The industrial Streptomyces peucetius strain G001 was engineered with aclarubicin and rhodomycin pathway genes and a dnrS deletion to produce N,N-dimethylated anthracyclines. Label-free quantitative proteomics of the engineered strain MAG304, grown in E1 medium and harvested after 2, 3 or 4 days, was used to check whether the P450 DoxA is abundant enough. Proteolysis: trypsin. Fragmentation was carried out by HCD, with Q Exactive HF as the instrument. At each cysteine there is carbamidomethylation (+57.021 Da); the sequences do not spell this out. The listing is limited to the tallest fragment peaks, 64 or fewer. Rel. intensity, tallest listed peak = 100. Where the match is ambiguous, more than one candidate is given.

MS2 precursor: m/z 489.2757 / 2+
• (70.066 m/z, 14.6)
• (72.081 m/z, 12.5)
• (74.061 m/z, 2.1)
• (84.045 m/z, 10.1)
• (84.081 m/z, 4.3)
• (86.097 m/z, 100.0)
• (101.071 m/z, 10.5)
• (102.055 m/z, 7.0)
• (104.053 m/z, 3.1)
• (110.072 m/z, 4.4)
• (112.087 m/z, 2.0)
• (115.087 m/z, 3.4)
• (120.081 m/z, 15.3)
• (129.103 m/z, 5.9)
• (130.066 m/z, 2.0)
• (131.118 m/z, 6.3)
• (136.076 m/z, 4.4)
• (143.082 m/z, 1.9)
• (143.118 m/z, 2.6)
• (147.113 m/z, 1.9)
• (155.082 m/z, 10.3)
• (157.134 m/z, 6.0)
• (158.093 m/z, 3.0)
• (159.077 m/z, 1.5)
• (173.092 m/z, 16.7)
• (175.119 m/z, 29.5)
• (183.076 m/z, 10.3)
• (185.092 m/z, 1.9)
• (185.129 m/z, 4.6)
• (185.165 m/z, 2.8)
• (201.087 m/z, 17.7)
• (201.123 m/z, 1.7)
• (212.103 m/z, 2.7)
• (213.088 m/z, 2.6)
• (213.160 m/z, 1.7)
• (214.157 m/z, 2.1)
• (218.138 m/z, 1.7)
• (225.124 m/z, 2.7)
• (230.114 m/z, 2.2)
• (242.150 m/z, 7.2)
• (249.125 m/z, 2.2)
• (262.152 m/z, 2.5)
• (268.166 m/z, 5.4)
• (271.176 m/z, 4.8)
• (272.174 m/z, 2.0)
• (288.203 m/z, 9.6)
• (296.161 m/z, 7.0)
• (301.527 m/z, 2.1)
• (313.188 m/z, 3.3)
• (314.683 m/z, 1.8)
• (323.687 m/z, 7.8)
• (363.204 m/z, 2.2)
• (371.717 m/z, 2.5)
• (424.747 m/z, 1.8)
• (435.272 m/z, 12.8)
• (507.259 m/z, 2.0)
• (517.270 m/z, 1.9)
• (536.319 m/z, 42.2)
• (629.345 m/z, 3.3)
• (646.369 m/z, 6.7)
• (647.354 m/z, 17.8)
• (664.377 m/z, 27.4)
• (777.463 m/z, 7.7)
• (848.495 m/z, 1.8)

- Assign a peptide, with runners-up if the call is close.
  EALQTFLR
P(correct): 0.99

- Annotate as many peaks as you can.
  86.097 imm L/I, 536.319 y4, 175.119 y1, 664.377 y5, 647.354 y5-NH3, 201.087 b2, 173.092 a2, 120.081 imm F, 435.272 y3, 101.071 imm Q, 183.076 b2-H2O, 84.045 imm E-H2O, 288.203 y2, 323.687 y5-H2O²⁺, 777.463 y6, 242.150 int LQ, 102.055 a1, 296.161 b3-H2O, 646.369 y5-H2O, 157.134 int AL-CO, 271.176 y2-NH3, 185.129 int AL, 313.188 int ALQ, 158.093 y1-NH3, 212.103 int QT-H2O, 249.125 int TF, 230.114 int QT, 74.061 imm T, 214.157 int LQ-CO, 112.087 imm R-NH3, 848.495 y7

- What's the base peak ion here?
  m/z 86.097 is due to imm L/I, that is, the immonium ion of leucine or isoleucine.